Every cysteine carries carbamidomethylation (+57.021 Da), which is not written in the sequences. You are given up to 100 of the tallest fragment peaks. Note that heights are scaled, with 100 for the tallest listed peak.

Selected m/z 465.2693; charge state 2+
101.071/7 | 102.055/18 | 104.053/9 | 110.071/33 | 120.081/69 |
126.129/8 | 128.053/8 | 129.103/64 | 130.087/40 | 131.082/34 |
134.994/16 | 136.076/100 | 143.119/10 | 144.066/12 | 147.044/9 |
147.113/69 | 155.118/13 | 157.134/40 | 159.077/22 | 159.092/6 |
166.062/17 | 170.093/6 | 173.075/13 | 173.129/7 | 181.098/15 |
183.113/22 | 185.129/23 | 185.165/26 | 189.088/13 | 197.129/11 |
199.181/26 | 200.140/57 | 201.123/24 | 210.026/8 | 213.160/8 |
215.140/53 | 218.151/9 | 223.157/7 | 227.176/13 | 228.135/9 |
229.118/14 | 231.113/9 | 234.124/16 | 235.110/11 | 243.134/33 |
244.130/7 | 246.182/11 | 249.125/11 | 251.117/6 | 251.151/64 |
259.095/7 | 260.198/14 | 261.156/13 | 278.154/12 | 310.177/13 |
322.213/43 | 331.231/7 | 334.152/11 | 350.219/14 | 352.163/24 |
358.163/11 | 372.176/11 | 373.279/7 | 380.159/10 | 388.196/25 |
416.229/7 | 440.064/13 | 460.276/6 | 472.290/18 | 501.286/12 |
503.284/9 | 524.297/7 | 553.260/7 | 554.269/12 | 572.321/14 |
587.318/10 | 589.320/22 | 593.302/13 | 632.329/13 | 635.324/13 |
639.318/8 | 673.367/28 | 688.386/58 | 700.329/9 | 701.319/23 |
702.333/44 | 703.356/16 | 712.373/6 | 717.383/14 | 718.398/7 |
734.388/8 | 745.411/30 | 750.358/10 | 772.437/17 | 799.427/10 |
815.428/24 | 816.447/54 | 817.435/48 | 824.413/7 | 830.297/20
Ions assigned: 147.113 y1+ | 261.156 y2+ | 503.284 y4+ | 632.329 y5+ | 745.411 y6+ | 816.447 y7+ | 185.129 b2+ | 129.103 y1-H2O+ | 130.087 y1-NH3+ | 244.130 y2-NH3+ | 799.427 y7-NH3+ | 157.134 a2+ | 102.055 imm. E
Sequence: IALEELNK [very high]
Mods: none
Chemical formula: C41H72N10O14
Calculated monoisotopic mass: 928.5229 Da
Precursor mass error: +1.2 ppm
Explained intensity: 20%
Bonds covered: 6 of 7
Neutral mass: 928.524 Da
Order taken from the database: E5-L6
Likely also present: LEVEELAK, 2+, precursor 465.76. Ions: 218.151 y2+ | 243.134 b2+ | 460.276 y4+ | 589.320 y5+ | 688.386 y6+ | 817.435 y7+

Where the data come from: The sample: organism: Plasmodium falciparum; strain: NF54; extract: streptavidin pull-down of biotinylated proteins; method: nanoLC-MS/MS Orbitrap Exploris 480 DDA positive mode. The enzyme used for digestion was trypsin. How were the ions fragmented? By HCD.